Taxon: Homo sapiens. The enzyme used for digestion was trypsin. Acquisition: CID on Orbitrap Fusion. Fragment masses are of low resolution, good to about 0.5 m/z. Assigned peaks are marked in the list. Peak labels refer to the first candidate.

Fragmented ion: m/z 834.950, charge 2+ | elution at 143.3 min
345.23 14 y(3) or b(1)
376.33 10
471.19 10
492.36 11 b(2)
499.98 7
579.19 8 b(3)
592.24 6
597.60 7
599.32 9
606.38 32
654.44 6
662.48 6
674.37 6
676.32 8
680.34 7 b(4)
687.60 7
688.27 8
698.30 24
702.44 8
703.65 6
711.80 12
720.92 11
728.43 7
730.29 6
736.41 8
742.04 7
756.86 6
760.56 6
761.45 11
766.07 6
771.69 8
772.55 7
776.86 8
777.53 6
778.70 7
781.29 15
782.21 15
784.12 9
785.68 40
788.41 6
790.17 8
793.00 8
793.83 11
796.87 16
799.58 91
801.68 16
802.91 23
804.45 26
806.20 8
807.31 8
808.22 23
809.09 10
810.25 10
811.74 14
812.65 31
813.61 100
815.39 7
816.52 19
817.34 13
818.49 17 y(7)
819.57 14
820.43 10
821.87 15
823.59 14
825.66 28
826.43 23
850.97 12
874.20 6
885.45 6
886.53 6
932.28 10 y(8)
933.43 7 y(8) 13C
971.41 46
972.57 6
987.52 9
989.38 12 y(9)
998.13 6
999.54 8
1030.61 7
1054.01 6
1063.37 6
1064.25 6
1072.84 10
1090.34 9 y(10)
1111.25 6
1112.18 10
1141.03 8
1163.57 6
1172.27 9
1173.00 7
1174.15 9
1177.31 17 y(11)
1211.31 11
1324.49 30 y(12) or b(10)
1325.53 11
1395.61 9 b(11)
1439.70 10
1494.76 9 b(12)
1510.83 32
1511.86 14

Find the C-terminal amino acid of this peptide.
Arginine, symbol R.

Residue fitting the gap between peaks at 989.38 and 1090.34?
With a residue mass of 101.05, threonine (T) matches the gap of 100.96.

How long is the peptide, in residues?
The peptide has 13 residues.

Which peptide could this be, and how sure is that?
[TMT6plex]-DFSTGNFNVLAVR, 99%

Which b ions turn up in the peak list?
b2, b3, b4, b11 and b12.

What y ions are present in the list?
y7, y8, y9, y10 and y11.

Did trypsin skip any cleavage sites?
It has none.